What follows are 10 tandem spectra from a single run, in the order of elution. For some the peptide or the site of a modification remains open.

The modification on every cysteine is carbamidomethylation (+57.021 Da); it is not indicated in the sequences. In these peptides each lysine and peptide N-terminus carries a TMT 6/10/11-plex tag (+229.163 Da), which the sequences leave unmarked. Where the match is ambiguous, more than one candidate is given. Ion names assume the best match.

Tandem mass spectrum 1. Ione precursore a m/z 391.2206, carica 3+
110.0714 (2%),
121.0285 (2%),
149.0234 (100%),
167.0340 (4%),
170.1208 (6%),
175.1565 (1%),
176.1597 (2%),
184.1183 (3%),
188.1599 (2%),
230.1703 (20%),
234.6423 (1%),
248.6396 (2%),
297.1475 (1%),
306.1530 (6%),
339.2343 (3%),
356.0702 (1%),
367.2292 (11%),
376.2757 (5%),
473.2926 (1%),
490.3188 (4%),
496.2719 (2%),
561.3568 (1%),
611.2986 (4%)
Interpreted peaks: 376.28 y1, 490.32 y3, 561.36 y4, 611.30 b3, 473.29 y3-17, 230.17 intact tag
Best hit: T[+79.9663]VTAGGK (0.50); or TVT[+79.9663]AGGK (0.10)

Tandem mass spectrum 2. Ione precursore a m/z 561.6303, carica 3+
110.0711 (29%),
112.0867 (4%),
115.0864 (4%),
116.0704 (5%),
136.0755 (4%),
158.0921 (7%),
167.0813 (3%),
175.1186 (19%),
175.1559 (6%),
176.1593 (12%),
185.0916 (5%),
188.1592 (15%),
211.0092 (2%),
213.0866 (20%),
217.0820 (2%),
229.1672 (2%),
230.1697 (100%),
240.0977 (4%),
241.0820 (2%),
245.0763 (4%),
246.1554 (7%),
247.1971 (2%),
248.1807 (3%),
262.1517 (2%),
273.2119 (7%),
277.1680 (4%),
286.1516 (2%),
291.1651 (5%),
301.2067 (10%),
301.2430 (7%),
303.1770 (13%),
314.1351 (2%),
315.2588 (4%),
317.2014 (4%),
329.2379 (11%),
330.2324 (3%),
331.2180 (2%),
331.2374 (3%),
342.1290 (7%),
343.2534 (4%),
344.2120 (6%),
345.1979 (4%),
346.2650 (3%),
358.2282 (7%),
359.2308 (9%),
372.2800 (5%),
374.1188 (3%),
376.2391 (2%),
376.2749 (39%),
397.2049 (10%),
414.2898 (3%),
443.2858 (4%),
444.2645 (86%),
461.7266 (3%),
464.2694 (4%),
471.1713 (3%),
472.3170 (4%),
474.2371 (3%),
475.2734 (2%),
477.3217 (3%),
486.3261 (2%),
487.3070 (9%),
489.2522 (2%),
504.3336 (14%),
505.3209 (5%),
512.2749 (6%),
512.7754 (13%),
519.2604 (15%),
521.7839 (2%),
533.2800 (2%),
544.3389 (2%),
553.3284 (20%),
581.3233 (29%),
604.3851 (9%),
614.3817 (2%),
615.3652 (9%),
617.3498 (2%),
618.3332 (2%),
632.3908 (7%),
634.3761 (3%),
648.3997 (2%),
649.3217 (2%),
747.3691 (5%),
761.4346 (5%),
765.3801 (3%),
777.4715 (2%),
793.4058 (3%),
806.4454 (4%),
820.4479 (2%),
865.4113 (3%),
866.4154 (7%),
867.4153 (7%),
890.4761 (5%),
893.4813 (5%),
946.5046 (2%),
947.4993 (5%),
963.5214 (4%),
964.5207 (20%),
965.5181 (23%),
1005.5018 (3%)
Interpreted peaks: 376.27 y1, 504.33 y2, 632.39 y3, 761.43 y4, 890.48 y5, 1005.50 y6, 329.24 b1, 444.26 b2, 581.32 b3, 291.17 b3(2+), 793.41 b5, 397.20 b5(2+), 461.73 b6(2+), 486.33 y2-18, 487.31 y2-17, 614.38 y3-18, 615.37 y3-17, 301.24 a1, 553.33 a3, 342.13 PN[+0.9840]E internal, 374.12 N[+0.9840]EE internal, 471.17 PN[+0.9840]EE internal, 110.07 immonium H, 230.17 intact tag
Best hit: VDHPN[+0.9840]EEQQK (0.99)
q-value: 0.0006 | From protein: Fermitin family homolog 1 (FERMT1, Q9BQL6) | Location: 18-27

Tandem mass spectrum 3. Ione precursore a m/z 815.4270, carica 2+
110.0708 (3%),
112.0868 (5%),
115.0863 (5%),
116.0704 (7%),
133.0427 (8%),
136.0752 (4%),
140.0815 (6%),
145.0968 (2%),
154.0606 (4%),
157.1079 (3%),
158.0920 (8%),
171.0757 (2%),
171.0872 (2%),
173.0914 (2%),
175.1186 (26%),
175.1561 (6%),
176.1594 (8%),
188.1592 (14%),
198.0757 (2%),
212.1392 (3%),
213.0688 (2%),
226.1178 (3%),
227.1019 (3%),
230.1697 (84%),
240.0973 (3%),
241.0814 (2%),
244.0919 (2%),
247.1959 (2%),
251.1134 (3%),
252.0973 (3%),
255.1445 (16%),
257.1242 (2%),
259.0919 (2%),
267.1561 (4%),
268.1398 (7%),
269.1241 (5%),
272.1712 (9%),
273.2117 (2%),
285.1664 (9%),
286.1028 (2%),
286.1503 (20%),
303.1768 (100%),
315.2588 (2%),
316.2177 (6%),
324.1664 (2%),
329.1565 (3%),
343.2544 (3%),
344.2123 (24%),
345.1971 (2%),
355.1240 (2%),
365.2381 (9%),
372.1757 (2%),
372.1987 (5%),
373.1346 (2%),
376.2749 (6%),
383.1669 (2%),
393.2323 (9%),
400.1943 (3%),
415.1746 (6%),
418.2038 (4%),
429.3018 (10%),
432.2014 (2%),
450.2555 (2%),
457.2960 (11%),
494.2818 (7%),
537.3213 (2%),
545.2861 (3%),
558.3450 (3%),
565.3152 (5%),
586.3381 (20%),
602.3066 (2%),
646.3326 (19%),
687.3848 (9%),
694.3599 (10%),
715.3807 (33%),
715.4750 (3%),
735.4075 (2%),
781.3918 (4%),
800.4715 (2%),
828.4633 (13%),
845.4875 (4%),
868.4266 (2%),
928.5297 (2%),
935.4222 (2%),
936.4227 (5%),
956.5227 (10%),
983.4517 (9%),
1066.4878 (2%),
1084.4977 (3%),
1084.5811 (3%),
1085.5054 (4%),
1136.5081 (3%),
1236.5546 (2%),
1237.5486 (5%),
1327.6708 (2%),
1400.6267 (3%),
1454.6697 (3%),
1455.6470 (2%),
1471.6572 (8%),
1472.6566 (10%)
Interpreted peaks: 175.12 y1, 303.18 y2, 418.20 y3, 344.21 b1, 457.30 b2, 586.34 b3, 715.38 b4, 828.46 b5, 956.52 b6, 1084.58 b7, 1327.67 b9, 157.11 y1-18, 158.09 y1-17, 285.17 y2-18, 286.15 y2-17, 400.19 y3-18, 316.22 a1, 429.30 a2, 558.35 a3, 687.38 a4, 800.47 a5, 928.53 a6, 241.08 EE-18 internal, 244.09 QN[+0.9840] internal, 257.12 QQ internal, 259.09 EE internal, 372.18 IEE internal, 112.09 immonium R-17, 230.17 intact tag
Best hit: NIEELQQQN[+0.9840]QR (0.99)
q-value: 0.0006 | From protein: Nucleoprotein TPR (TPR, P12270) | Location: 542-552

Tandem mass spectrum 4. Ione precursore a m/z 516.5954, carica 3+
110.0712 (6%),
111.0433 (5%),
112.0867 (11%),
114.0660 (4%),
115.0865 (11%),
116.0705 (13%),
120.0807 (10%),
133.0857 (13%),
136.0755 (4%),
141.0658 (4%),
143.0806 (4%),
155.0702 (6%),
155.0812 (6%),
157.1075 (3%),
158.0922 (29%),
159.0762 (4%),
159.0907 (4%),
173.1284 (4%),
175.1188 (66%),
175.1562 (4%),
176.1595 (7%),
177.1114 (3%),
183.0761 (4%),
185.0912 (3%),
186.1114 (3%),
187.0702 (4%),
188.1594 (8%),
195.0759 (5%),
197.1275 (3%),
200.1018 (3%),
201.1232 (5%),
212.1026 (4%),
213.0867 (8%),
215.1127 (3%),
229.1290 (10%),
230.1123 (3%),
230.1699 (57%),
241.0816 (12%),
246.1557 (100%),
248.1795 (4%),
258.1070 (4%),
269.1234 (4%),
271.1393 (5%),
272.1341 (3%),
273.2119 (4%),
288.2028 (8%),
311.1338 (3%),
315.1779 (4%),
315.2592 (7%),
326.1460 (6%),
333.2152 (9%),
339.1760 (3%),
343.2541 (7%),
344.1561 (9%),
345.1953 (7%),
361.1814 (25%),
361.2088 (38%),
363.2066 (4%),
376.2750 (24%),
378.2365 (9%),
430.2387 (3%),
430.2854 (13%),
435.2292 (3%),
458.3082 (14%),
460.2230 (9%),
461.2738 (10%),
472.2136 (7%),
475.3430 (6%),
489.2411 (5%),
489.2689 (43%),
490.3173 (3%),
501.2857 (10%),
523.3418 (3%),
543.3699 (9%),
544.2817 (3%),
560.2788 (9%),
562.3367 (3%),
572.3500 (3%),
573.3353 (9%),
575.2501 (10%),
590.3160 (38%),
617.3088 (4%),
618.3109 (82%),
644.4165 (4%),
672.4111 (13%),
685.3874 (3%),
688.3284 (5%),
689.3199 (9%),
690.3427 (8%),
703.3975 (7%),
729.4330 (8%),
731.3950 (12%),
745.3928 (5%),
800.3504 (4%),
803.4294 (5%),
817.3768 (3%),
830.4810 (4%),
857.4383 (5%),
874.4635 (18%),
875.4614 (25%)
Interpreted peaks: 175.12 y1, 246.16 y2, 361.18 y3, 489.24 y4, 560.28 y5, 689.32 y6, 817.38 y7, 361.21 b1, 489.27 b2, 618.31 b3, 731.40 b4, 157.11 y1-18, 158.09 y1-17, 229.13 y2-17, 344.16 y3-17, 472.21 y4-17, 800.35 y7-17, 333.22 a1, 461.27 a2, 590.32 a3, 703.40 a4, 159.08 N[+0.9840]A-28 internal, 187.07 N[+0.9840]A internal, 200.10 AQ internal, 230.11 QE-28 internal, 258.11 QE internal, 112.09 immonium R-17, 230.17 intact tag
Best hit: MQELQEAQN[+0.9840]AR (0.99)
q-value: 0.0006 | From protein: Tight junction protein 2 (TJP2, Q9UDY2) | Location: 1097-1107

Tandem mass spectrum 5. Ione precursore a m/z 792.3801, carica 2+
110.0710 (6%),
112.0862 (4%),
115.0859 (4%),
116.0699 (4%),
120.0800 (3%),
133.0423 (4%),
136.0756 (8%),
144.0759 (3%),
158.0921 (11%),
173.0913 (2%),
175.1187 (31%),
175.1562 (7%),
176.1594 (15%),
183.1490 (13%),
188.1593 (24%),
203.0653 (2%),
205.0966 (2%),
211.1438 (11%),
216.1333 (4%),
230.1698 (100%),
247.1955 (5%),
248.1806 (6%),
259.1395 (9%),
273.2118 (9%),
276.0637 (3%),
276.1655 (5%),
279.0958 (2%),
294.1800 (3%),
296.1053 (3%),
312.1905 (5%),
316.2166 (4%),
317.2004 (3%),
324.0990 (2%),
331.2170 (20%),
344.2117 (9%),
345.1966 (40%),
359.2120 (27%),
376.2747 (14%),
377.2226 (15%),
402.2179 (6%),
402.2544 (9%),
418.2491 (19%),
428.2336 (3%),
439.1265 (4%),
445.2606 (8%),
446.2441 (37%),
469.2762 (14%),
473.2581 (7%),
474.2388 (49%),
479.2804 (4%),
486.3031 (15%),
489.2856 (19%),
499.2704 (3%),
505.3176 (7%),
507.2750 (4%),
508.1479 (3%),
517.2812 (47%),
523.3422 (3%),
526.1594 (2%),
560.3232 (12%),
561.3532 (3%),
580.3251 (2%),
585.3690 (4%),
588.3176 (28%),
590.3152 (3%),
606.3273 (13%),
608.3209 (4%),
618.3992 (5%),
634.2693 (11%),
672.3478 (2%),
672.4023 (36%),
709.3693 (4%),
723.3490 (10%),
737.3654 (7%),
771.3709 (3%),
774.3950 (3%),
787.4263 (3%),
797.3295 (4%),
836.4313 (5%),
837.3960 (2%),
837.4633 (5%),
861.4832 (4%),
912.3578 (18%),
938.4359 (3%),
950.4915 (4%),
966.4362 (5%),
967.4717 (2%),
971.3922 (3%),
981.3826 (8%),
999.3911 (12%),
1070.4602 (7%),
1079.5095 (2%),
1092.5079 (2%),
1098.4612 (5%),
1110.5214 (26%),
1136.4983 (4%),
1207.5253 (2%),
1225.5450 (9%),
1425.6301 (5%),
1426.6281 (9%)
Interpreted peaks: 175.12 y1, 276.17 y2, 486.30 y4, 585.37 y5, 672.40 y6, 787.43 y7, 950.49 y8, 1110.52 y9, 1225.55 y10, 359.21 b1, 474.24 b2, 634.27 b3, 797.33 b4, 912.36 b5, 999.39 b6, 1098.46 b7, 158.09 y1-17, 259.14 y2-17, 469.28 y4-17, 1092.51 y9-18, 981.38 b6-18, 331.22 a1, 446.24 a2, 971.39 a6, 1070.46 a7, 294.18 PIT-18 internal, 312.19 PIT internal, 439.13 N[+0.9840]CY internal, 526.16 CYDS internal, 112.09 immonium R-17, 133.04 immonium C(cam), 136.08 immonium Y, 230.17 intact tag
Best hit: EN[+0.9840]CYDSVPITR (0.99)
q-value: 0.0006 | From protein: Coronin-2A (CORO2A, Q92828) | Location: 23-33

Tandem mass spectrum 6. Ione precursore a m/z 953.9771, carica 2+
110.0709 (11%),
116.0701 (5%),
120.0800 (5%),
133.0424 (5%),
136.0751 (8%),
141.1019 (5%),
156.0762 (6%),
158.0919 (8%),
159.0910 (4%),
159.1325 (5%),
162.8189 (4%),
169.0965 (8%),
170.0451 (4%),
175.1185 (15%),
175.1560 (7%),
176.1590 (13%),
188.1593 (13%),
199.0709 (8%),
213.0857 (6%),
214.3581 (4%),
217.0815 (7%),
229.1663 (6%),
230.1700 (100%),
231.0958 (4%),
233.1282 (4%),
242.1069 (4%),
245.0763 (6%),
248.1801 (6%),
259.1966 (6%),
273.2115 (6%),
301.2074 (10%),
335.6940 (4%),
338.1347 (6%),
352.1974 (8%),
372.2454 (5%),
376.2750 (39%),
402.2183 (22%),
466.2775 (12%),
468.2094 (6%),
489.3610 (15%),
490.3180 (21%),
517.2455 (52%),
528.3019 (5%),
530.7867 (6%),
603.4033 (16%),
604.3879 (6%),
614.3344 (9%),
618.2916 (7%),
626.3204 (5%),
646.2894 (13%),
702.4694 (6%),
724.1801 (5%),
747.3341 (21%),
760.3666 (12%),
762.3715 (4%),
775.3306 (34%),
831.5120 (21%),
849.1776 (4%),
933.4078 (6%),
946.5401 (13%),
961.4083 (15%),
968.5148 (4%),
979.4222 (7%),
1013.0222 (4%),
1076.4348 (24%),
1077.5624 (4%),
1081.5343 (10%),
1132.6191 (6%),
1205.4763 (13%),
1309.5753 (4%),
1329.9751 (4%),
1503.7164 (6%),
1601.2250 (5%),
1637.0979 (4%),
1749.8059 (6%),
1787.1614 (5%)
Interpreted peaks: 376.28 y1, 490.32 y2, 603.40 y3, 702.47 y4, 831.51 y5, 946.54 y6, 1132.62 y7, 402.22 b2, 517.25 b3, 646.29 b4, 775.33 b5, 961.41 b6, 1076.43 b7, 1205.48 b8, 259.20 a1, 618.29 a4, 747.33 a5, 933.41 a6, 159.09 immonium W, 230.17 intact tag
Best hit: GDDEEWN[+0.9840]EVLNK (0.99)
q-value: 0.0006 | From protein: RNA cytidine acetyltransferase (NAT10, Q9H0A0) | Location: 967-978

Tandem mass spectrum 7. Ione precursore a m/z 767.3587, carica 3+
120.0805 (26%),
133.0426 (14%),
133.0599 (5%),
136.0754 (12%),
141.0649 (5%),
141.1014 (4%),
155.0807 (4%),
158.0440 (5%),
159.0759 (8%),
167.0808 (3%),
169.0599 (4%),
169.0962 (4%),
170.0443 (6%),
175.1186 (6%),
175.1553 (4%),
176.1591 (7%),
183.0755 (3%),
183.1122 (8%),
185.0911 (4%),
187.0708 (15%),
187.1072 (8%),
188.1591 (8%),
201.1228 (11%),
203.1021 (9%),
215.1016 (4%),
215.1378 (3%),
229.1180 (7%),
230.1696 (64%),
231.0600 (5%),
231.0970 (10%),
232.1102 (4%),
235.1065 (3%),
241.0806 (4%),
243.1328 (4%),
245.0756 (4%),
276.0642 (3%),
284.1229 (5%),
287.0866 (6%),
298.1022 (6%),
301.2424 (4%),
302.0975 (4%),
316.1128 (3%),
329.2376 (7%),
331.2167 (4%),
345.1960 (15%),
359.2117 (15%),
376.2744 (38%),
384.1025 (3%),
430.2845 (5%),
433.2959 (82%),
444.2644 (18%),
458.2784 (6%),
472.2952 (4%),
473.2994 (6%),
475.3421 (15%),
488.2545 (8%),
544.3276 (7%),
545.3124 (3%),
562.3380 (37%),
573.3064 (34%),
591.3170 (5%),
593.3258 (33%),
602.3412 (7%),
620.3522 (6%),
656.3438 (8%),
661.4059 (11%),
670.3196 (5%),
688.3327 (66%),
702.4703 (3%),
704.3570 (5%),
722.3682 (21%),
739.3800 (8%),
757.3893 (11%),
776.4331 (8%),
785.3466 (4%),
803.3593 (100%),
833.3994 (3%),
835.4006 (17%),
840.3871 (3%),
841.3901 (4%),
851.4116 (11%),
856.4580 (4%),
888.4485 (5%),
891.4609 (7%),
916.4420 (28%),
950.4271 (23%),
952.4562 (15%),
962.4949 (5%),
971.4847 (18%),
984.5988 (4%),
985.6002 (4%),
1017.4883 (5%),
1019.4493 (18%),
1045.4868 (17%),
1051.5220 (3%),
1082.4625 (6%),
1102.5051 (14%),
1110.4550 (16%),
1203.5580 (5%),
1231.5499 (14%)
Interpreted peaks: 376.27 y1, 433.30 y2, 562.34 y3, 661.41 y4, 776.43 y5, 891.46 y6, 962.49 y7, 329.24 b1, 444.26 b2, 573.31 b3, 688.33 b4, 835.40 b5, 950.43 b6, 1110.46 b7, 544.33 y3-18, 670.32 b4-18, 301.24 a1, 545.31 a3, 1082.46 a7, 298.10 EAD-18 internal, 302.10 ADD internal, 316.11 EAD internal, 120.08 immonium F, 133.04 immonium C(cam), 230.17 intact tag
Best hit: VDEN[+0.9840]FDCVEADDVEGK (0.99)
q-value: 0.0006 | From protein: Histone acetyltransferase type B catalytic subunit (HAT1, O14929) | Location: 95-110

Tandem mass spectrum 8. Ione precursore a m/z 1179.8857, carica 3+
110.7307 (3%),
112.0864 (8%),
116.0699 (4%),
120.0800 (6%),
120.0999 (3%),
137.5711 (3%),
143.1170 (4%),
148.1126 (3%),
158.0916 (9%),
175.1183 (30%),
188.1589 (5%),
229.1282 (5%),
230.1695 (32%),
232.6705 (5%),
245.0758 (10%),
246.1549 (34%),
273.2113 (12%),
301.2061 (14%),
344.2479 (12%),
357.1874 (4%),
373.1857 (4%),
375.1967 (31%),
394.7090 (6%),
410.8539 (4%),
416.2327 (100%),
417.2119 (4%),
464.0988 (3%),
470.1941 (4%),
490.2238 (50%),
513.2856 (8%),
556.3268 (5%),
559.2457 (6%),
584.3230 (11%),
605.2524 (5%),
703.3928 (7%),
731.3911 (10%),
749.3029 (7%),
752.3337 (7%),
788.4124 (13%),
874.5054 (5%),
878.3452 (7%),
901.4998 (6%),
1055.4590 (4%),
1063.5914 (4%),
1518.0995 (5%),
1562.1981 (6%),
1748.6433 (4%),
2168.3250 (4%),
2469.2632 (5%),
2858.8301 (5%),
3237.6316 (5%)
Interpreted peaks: 175.12 y1, 246.15 y2, 375.20 y3, 490.22 y4, 605.25 y5, 749.30 y7, 878.35 y8, 301.21 b1, 416.23 b2, 513.29 b3, 584.32 b4, 731.39 b5, 788.41 b6, 901.50 b7, 158.09 y1-17, 229.13 y2-17, 357.19 y3-18, 273.21 a1, 556.33 a4, 703.39 a5, 245.08 DE internal, 373.19 PAFG internal, 112.09 immonium R-17, 120.08 immonium F, 230.17 intact tag
Best hit: ADPAFGLESSGIAGTTSDEPERIEESGN[+0.9840]DEAR (0.90)
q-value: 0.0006 | From protein: SWI/SNF complex subunit SMARCC2 (SMARCC2, Q8TAQ2) | Location: 729-760

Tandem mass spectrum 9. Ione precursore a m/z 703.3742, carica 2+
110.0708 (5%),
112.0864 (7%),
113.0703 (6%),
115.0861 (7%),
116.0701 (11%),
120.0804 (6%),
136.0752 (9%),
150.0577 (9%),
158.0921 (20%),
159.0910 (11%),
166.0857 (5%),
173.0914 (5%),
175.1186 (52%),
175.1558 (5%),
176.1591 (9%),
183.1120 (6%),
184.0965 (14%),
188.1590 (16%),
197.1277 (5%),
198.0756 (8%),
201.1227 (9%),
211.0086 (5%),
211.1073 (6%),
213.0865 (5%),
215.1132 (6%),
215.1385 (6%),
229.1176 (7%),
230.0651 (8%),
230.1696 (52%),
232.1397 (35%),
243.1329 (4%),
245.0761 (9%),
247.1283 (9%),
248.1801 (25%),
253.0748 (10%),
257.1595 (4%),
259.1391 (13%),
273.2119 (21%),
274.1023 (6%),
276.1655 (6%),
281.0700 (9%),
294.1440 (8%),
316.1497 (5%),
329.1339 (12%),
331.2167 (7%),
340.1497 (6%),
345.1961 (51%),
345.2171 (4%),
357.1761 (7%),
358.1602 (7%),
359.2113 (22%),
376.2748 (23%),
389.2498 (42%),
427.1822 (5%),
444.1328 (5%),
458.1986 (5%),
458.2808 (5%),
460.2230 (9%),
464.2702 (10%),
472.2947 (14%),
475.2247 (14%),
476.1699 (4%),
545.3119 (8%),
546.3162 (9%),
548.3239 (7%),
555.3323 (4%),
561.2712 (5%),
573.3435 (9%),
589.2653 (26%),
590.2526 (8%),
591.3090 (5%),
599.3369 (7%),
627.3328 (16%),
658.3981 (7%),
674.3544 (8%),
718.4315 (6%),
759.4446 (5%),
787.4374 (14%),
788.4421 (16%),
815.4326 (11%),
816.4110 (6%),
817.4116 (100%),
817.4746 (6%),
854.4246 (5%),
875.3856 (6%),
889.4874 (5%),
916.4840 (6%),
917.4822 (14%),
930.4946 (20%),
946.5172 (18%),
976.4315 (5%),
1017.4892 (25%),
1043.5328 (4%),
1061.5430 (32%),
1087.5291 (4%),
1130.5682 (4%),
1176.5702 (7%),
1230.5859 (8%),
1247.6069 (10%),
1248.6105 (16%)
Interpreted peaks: 175.12 y1, 276.17 y2, 389.25 y3, 591.31 y5, 817.47 y7, 946.52 y8, 1061.54 y9, 345.20 b1, 460.22 b2, 589.27 b3, 815.43 b5, 1017.49 b7, 1130.57 b8, 158.09 y1-17, 259.14 y2-17, 1043.53 y9-18, 561.27 a3, 787.44 a5, 316.15 LSD internal, 340.15 DEL-18 internal, 358.16 DEL internal, 112.09 immonium R-17, 230.17 intact tag
Best hit: N[+0.9840]DELLSDLTR (0.99)
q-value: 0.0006 | From protein: Pleckstrin homology-like domain family B member 2 (PHLDB2, Q86SQ0) | Location: 540-549

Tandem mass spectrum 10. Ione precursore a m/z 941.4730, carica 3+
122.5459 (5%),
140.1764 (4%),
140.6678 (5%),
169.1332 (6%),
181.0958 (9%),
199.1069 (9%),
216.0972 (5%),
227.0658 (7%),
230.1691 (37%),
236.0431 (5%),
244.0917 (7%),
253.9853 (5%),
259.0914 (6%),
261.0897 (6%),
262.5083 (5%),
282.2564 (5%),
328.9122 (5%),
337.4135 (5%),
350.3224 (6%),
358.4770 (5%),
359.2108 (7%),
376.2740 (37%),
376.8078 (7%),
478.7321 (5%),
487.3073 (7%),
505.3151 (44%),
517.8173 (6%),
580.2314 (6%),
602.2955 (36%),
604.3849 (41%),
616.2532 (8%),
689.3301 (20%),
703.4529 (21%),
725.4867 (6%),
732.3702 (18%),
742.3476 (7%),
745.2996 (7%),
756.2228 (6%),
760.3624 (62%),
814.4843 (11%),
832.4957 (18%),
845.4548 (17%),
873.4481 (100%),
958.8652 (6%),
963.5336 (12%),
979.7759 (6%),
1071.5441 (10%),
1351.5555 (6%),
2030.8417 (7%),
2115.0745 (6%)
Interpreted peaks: 376.27 y1, 505.32 y2, 604.38 y3, 703.45 y4, 832.50 y5, 963.53 y6, 359.21 b1, 602.30 b3, 689.33 b4, 760.36 b5, 873.45 b6, 1071.54 b8, 487.31 y2-18, 814.48 y5-18, 742.35 b5-18, 732.37 a5, 845.45 a6, 181.10 PT-18 internal, 199.11 PT internal, 216.10 SQ internal, 244.09 QN[+0.9840] internal, 259.09 EE internal, 261.09 ME internal, 616.25 PTSSQD internal, 230.17 intact tag
Best hit: EQN[+0.9840]SALPTSSQDEELMEVVEK (0.90); or EQ[+0.9840]NSALPTSSQDEELMEVVEK (0.05)
From protein: Serine/arginine repetitive matrix protein 2 (SRRM2, Q9UQ35) | Location: 1224-1244

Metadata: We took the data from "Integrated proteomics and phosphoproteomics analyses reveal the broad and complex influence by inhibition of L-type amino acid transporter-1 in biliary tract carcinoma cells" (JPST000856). The analysed material came from Homo sapiens. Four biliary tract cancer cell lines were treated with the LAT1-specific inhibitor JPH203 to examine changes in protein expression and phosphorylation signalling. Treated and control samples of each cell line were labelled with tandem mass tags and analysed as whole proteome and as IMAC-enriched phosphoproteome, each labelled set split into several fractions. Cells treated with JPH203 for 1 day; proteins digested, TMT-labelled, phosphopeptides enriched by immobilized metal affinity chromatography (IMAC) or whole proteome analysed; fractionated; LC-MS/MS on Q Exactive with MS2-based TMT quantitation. Conditions of this sample: strain: KKU-213; material: biliary tract cancer cells; extract: whole proteome. Peptides were generated by digestion with trypsin. Acquired on Q Exactive.